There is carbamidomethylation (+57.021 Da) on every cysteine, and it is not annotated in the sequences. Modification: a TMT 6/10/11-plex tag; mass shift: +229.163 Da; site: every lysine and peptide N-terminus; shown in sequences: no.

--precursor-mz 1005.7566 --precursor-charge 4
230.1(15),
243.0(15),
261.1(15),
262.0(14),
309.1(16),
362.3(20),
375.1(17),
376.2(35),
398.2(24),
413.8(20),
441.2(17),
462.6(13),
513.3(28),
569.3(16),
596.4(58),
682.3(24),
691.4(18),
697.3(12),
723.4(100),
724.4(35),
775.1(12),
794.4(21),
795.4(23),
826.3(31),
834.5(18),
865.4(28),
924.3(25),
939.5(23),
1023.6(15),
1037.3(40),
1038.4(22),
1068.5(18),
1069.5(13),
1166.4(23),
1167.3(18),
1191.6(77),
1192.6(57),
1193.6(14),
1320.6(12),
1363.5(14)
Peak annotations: no assignments
Candidate peptides: unidentified
Measured neutral mass: 4018.997 Da

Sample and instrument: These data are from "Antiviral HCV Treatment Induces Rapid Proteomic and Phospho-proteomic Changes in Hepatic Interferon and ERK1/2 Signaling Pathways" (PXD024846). The analysed material came from Homo sapiens. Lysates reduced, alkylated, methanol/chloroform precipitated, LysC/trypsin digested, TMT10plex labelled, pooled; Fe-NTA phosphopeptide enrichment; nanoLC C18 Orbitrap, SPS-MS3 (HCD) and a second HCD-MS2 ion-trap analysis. The sample: material: liver biopsy; clinical group: chronic hepatitis C virus infection; treatment: before and after direct-acting antiviral therapy mixed in TMT plex. The measurements were made on Orbitrap Fusion. Fragment tolerance: 0.5 m/z.